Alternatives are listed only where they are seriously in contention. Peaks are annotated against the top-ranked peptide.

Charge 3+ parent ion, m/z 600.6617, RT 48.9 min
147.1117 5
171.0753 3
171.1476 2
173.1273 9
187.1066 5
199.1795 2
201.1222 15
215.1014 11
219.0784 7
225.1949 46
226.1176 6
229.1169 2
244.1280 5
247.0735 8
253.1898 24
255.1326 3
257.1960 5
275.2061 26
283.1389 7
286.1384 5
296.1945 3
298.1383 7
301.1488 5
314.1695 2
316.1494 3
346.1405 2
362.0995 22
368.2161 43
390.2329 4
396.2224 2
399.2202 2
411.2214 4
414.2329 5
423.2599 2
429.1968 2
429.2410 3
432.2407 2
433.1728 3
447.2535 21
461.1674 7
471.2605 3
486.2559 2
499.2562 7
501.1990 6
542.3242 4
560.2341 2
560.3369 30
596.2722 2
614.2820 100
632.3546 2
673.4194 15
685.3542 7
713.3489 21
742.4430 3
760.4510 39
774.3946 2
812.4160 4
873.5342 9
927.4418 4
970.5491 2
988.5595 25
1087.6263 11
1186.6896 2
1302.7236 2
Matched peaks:
y1	147.1117
internal-IS-CO	173.1273
y3-NH3²⁺	187.1066
internal-IS	201.1222
internal-DV	215.1014
internal-DM-CO	219.0784
a2	225.1949
internal-LD	229.1169
internal-DK	244.1280
internal-DM	247.0735
b2	253.1898
y2-H2O	257.1960
y2	275.2061
internal-IGD	286.1384
internal-DIS-H2O	298.1383
internal-GDK	301.1488
internal-DVV	314.1695
internal-DIS	316.1494
internal-MDV	346.1405
internal-DMD	362.0995
b3	368.2161
y3	390.2329
internal-IIGD	399.2202
internal-IGDK	414.2329
internal-DVVD	429.1968
y4-H2O	429.2410
y4	447.2535
internal-DMDV	461.1674
a4	471.2605
b4	499.2562
y5-H2O	542.3242
y5	560.3369
b5-H2O	596.2722
b5	614.2820
y6	673.4194
a6	685.3542
b6	713.3489
y7-H2O	742.4430
y7	760.4510
y14²⁺	774.3946
b7	812.4160
y8	873.5342
b8	927.4418
y9-H2O	970.5491
y9	988.5595
y10	1087.6263
y11	1186.6896
Sequence: (+26.02)-LLDMDVVDISIIGDKK (probable)
Precursor error: -6.5 ppm | Matched intensity: 92% | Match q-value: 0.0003 | From protein: Phosphate acetyltransferase (Fjoh_3529, A5FE25) | Residues: 405-420

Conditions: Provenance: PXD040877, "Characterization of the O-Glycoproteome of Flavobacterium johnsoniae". The material is from Flavobacterium johnsoniae UW101. Recorded for this sample: strain: UW101; material: soluble fraction; extract: SDS-PAGE gel bands, trypsin digest. Protein cleavage by trypsin. Note that the instrument was Orbitrap Fusion Lumos.